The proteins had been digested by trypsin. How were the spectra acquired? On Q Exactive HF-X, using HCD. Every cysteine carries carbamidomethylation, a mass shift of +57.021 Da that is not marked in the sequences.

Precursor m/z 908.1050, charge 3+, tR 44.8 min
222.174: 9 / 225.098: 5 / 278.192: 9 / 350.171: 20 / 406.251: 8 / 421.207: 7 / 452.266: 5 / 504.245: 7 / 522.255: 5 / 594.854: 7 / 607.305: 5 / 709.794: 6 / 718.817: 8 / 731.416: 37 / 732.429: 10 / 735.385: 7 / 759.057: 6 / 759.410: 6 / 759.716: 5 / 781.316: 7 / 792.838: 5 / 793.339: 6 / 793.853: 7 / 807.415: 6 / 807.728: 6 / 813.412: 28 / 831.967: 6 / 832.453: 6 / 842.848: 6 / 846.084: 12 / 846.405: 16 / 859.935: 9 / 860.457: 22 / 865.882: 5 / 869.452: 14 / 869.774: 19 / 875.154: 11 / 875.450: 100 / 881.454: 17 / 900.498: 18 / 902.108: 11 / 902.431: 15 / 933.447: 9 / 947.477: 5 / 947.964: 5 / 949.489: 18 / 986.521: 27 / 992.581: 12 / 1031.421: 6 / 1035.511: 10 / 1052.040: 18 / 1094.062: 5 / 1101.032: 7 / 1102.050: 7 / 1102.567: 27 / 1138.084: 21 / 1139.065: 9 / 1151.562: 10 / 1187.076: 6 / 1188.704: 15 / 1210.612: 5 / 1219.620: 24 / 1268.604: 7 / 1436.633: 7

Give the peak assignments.
278.192	y2 +PR(+6.02)
406.251	y3 +Q
731.416	y6 +PVE
860.457	y7 +E
992.581	y8 +K(+4.03)
1188.704	y10 +PV
594.854	y10²⁺
759.410	y12²⁺ +R(+6.02)S(+79.97)
949.489	y15²⁺ +HEN
1035.511	y17²⁺ +GD
1101.032	y18²⁺ +M
1151.562	y19²⁺ +T
1187.076	y20²⁺ +A
1268.604	y21²⁺ +Y
350.171	b3 +SVY
421.207	b4 +A
522.255	b5 +T
831.967	y14-H3PO4²⁺
900.498	y15-H3PO4²⁺
986.521	y17-H3PO4²⁺
1052.040	y18-H3PO4²⁺
1102.567	y19-H3PO4²⁺
1138.084	y20-H3PO4²⁺
1219.620	y21-H3PO4²⁺
504.245	b5-H2O
1436.633	b13-H3PO4
718.817	b13-H3PO4²⁺
875.450	prec-H3PO4³⁺
902.108	prec-H2O³⁺
902.431	prec-NH3³⁺

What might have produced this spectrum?
SVYATMGDHENR(+6.02)S(+79.97)PVK(+4.03)EPVEQPR(+6.02) (0.99)

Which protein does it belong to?
Msx2-interacting protein (SPEN, Q96T58), residues 1906 to 1928.

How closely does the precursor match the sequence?
Calculated m/z 908.1047 implies an error of +0.3 ppm.

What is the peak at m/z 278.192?
The signal at m/z 278.192 is annotated y2: the last 2 residues (PR), charge 1+.

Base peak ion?
You are looking at prec-H3PO4³⁺ at m/z 875.450, which corresponds to the whole peptide after loss of phosphoric acid.